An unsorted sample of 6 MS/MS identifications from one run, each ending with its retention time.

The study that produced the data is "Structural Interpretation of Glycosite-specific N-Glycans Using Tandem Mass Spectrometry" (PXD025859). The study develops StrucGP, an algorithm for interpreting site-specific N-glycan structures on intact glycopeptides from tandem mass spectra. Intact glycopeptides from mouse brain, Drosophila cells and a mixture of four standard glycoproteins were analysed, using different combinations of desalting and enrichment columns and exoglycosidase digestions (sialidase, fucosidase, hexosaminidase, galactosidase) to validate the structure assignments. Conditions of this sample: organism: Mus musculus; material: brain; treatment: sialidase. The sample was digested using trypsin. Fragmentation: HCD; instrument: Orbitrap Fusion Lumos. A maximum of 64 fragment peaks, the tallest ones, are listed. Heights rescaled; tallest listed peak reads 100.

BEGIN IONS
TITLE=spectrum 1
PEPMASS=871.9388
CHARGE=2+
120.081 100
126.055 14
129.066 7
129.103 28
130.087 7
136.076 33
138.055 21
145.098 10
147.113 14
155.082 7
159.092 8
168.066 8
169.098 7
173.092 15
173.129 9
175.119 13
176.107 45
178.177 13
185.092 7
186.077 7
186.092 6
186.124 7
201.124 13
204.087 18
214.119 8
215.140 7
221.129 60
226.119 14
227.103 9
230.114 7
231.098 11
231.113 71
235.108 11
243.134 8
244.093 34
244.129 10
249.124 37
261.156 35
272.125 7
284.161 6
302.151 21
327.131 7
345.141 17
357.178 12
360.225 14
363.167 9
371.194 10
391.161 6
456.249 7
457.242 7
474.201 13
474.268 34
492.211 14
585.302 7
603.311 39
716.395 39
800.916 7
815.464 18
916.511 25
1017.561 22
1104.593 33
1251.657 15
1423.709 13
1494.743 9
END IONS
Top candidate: FTAGDFSTTVIQ[Deamidated]NVNK
Confidence in the match: 0.98
Ions assigned: 120.081 = imm. F | 129.066 = int AG | 129.103 = y1-H2O | 130.087 = y1-NH3 | 145.098 = int TA-CO | 147.113 = y1 | 155.082 = int TA-H2O | 173.092 = int TA | 173.129 = int TV-CO | 186.124 = int NV-CO | 201.124 = int TV | 214.119 = int NV | 215.140 = int IQ[Deamidated]-CO | 221.129 = a2 | 230.114 = int TAG | 231.113 = b2-H2O | 235.108 = int FS | 243.134 = int IQ[Deamidated] | 244.093 = int Q[Deamidated]N | 244.129 = y2-NH3 | 249.124 = b2 | 261.156 = y2 | 302.151 = b3-H2O | 345.141 = int TAGD | 357.178 = int IQ[Deamidated]N | 360.225 = y3 | 391.161 = int AGDF | 456.249 = int VIQ[Deamidated]N | 457.242 = y4-NH3 | 474.201 = b5-H2O | 474.268 = y4 | 492.211 = b5 | 603.311 = y5 | 716.395 = y6 | 815.464 = y7 | 916.511 = y8 | 1017.561 = y9 | 1104.593 = y10 | 1251.657 = y11 | 1423.709 = y13 | 1494.743 = y14
Elution time: 73.8 minutes

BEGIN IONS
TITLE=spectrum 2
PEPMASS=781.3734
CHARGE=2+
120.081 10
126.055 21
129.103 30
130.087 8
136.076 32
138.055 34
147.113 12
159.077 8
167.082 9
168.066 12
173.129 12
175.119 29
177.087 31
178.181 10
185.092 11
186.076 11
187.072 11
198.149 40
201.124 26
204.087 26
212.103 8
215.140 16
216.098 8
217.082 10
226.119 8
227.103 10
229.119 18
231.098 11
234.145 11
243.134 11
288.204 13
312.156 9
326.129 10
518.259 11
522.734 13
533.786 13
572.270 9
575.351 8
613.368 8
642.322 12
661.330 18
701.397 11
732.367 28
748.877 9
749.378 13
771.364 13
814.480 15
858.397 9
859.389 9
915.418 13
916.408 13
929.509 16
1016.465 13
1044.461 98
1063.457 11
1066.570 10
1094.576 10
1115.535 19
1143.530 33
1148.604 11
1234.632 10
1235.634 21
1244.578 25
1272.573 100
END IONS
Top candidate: IREQDESGQ[Deamidated]VEISA
Confidence in the match: 0.98
Ions assigned: 159.077 = y2-H2O | 177.087 = y2 | 522.734 = b9^2+ | 572.270 = b10^2+ | 642.322 = b5 | 771.364 = b6 | 858.397 = b7 | 915.418 = b8 | 1016.465 = a9 | 1044.461 = b9 | 1115.535 = a10 | 1143.530 = b10 | 1244.578 = a11 | 1272.573 = b11
Elution time: 47.4 minutes

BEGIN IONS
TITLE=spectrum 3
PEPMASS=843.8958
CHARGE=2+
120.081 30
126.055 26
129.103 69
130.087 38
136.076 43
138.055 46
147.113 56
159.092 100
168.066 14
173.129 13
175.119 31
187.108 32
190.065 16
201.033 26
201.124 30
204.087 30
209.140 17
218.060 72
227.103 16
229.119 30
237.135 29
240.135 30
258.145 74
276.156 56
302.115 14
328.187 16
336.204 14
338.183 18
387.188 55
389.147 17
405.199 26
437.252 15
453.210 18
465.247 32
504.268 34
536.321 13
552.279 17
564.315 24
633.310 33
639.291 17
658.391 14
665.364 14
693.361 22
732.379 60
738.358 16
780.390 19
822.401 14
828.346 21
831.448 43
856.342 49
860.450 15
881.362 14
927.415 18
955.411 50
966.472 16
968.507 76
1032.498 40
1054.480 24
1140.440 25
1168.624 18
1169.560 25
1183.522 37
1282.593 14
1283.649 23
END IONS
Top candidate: GC[Carbamidomethyl]WDSIHVVEVQ[Deamidated]EK
Confidence in the match: 0.99
Ions assigned: 129.103 = y1-H2O | 130.087 = y1-NH3 | 147.113 = y1 | 159.092 = imm. W | 173.129 = int SI-CO | 190.065 = a2 | 201.124 = int SI | 209.140 = int HV-CO | 218.060 = b2 | 229.119 = int VE | 237.135 = int HV | 258.145 = y2-H2O | 276.156 = y2 | 302.115 = int WD | 328.187 = int VVE | 336.204 = int HVV | 338.183 = int SIH | 387.188 = y3-H2O | 389.147 = int WDS | 405.199 = y3 | 437.252 = int SIHV | 453.210 = int DSIH | 465.247 = int HVVE | 504.268 = y4 | 633.310 = y5 | 732.379 = y6 | 828.346 = a7 | 831.448 = y7 | 856.342 = b7 | 927.415 = a8 | 955.411 = b8 | 968.507 = y8 | 1054.480 = b9 | 1168.624 = y10 | 1183.522 = b10 | 1282.593 = b11 | 1283.649 = y11
Elution time: 60.4 minutes

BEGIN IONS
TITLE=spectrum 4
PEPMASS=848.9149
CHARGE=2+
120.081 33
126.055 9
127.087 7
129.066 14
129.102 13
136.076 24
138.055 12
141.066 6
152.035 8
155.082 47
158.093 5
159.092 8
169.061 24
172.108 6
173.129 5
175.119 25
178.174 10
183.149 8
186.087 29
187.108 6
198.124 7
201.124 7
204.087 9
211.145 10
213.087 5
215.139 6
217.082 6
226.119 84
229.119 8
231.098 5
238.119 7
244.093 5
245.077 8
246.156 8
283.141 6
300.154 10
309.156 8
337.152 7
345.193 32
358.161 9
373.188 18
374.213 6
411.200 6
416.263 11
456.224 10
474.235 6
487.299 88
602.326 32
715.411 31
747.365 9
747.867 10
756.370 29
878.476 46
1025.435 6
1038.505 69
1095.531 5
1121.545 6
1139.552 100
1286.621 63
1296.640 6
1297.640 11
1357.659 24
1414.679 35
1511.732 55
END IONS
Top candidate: GQPGAFTC[Carbamidomethyl]YLDAGLAR
Confidence in the match: 0.99
Ions assigned: 120.081 = imm. F | 127.087 = int PG-CO | 129.066 = int GA | 136.076 = imm. Y | 155.082 = int PG | 158.093 = a2 | 169.061 = b2-NH3 | 175.119 = y1 | 186.087 = b2 | 198.124 = int QP-CO | 201.124 = int LD-CO | 226.119 = int QP | 229.119 = int LD | 244.093 = int DAG | 246.156 = y2 | 283.141 = b3 | 300.154 = int LDA | 373.188 = int PGAF | 411.200 = b5 | 416.263 = y4 | 474.235 = int PGAFT | 487.299 = y5 | 602.326 = y6 | 715.411 = y7 | 747.365 = y14-H2O^2+ | 747.867 = y14-H2O^2+ M+1 | 756.370 = y14^2+ | 878.476 = y8 | 1038.505 = y9 | 1121.545 = y10-H2O | 1139.552 = y10 | 1286.621 = y11 | 1357.659 = y12 | 1414.679 = y13 | 1511.732 = y14
Elution time: 75.1 minutes

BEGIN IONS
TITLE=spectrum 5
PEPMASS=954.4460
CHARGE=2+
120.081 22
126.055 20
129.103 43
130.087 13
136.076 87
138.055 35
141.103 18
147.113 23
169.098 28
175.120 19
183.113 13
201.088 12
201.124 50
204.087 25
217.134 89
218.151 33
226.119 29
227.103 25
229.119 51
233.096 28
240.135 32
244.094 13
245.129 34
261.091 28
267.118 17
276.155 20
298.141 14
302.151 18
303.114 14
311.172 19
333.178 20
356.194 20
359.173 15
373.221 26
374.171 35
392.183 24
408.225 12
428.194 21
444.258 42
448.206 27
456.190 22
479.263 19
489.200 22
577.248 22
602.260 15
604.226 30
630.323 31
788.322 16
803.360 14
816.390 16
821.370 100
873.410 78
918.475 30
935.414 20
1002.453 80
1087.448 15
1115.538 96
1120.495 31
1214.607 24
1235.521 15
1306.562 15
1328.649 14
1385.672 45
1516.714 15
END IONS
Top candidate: EVYMGNVIQ[Deamidated]GGEGQ[Deamidated]APTR
Confidence in the match: 0.99
Ions assigned: 136.076 = imm. Y | 141.103 = int AP-CO | 169.098 = int AP | 175.120 = y1 | 201.088 = int Q[Deamidated]A | 201.124 = a2 | 229.119 = b2 | 244.094 = int Q[Deamidated]GG | 298.141 = int Q[Deamidated]AP | 303.114 = int MGN | 356.194 = y3-NH3 | 373.221 = y3 | 374.171 = b3-H2O | 392.183 = b3 | 444.258 = y4 | 630.323 = y6 | 816.390 = y8 | 873.410 = y9 | 1002.453 = y10 | 1115.538 = y11 | 1214.607 = y12 | 1328.649 = y13 | 1385.672 = y14 | 1516.714 = y15
Elution time: 59.8 minutes

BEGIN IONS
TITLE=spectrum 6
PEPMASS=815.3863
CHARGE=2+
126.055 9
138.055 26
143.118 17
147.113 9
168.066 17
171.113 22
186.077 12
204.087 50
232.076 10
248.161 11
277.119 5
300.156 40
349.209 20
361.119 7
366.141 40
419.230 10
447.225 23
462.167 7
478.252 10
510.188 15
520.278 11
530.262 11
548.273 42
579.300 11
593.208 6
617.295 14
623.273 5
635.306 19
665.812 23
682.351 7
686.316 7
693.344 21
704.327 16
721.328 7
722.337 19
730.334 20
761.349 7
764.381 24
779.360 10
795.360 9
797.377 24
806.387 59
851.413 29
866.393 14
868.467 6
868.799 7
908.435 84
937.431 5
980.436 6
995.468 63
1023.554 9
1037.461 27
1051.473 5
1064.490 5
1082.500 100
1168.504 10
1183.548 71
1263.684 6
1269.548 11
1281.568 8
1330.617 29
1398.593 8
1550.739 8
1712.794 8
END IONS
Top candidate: GLEFTSSGSANTETTK
Confidence in the match: 0.99
Ions assigned: 143.118 = a2 | 147.113 = y1 | 171.113 = b2 | 248.161 = y2 | 277.119 = int EF | 300.156 = b3 | 349.209 = y3 | 419.230 = a4 | 447.225 = b4 | 478.252 = y4 | 520.278 = a5 | 530.262 = b5-H2O | 548.273 = b5 | 579.300 = y5 | 617.295 = b6-H2O | 635.306 = b6 | 665.812 = y13^2+ | 693.344 = y6 | 704.327 = b7-H2O | 721.328 = y14-H2O^2+ | 722.337 = b7 | 730.334 = y14^2+ | 761.349 = b8-H2O | 764.381 = y7 | 779.360 = b8 | 806.387 = precursor-H2O^2+ | 851.413 = y8 | 866.393 = b9 | 908.435 = y9 | 937.431 = b10 | 995.468 = y10 | 1051.473 = b11 | 1064.490 = y11-H2O | 1082.500 = y11 | 1183.548 = y12 | 1281.568 = b13 | 1330.617 = y13
Elution time: 45.0 minutes